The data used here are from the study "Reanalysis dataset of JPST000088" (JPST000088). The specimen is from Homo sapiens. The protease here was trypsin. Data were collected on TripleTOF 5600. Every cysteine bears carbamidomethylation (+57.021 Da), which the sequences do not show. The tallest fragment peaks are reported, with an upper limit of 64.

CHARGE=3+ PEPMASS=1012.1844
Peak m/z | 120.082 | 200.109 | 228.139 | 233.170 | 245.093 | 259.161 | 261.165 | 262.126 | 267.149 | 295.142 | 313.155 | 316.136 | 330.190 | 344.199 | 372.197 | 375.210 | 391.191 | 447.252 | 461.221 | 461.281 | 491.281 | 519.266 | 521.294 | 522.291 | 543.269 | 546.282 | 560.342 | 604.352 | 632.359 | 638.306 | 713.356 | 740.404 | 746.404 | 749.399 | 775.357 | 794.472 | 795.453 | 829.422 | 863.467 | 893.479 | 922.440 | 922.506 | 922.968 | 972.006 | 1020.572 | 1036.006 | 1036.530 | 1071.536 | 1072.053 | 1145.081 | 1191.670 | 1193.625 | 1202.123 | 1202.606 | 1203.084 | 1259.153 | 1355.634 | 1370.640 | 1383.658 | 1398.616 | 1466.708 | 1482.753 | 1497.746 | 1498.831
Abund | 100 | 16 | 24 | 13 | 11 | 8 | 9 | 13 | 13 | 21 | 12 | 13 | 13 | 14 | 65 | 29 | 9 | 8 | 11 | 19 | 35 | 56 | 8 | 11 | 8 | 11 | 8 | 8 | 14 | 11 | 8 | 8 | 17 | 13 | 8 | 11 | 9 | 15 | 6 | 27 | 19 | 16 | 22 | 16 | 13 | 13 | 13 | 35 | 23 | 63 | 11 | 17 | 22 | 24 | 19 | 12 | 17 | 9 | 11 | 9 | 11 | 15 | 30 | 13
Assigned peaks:
* 461.281 = y4
* 560.342 = y5
* 1497.746 = y13
* 749.399 = y13++
* 829.422 = y14++
* 922.440 = y15++
* 972.006 = y16++
* 1036.006 = y17++
* 1071.536 = y18++
* 1145.081 = y19++
* 372.197 = b3
* 519.266 = b4
* 632.359 = b5
* 746.404 = b6
* 893.479 = b7
* 740.404 = y13-H2O++
* 344.199 = a3
* 604.352 = a5
* 461.221 = NFAQ internal
* 120.082 = F immonium
Candidates: {"[Gln->pyro-Glu]-QLFFLNFAQVWCGTYRPEYAVNSIK": 0.90}
Modifications: cyclisation to pyroglutamate on the N-terminus
Elemental formula: C144H204N34O37S
Theoretical neutral mass: 3033.4847 Da
Explained intensity: 47%
Bonds covered: 12 of 24
From protein: Neprilysin (MME, P08473)
Position in protein: 684-708
Species: Homo sapiens
Stretches of unproven order: Q1-F3, G13-A20, N22-K25